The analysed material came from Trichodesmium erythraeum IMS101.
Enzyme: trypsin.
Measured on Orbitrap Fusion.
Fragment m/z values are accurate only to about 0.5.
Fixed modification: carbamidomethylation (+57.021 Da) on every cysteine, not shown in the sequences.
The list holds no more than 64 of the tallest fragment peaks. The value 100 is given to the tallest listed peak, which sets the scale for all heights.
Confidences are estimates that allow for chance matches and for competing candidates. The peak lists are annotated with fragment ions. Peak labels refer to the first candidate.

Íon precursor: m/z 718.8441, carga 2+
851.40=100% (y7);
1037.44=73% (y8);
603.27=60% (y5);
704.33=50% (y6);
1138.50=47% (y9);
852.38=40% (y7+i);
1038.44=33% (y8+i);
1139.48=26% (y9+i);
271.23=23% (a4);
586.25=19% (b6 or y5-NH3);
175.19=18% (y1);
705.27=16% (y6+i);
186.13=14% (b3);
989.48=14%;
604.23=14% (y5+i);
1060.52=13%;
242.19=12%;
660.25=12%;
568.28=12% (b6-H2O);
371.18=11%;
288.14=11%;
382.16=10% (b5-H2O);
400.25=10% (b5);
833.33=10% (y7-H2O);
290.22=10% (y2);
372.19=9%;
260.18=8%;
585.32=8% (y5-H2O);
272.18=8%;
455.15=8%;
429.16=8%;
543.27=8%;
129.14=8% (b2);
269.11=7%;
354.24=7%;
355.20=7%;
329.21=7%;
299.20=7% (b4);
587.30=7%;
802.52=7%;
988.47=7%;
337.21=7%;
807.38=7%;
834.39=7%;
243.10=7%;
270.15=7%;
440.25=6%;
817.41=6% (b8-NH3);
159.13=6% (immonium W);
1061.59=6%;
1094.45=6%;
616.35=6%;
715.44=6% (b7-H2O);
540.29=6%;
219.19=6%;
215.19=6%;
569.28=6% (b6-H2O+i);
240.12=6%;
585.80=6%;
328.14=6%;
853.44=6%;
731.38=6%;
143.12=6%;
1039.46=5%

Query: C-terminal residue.
Arginine (R).

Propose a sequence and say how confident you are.
AGGLTWFTPSEDR - 99%

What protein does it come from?
ATP-dependent zinc metalloprotease FtsH (ftsH, Q10Y67), residues 448 to 460.

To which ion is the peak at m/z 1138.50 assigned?
Peak at m/z 1138.50, assigned y9: the last 9 residues (TWFTPSEDR), charge 1+.

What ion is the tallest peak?
Identity of m/z 851.40: y7 - the last 7 residues (FTPSEDR), charge 1+.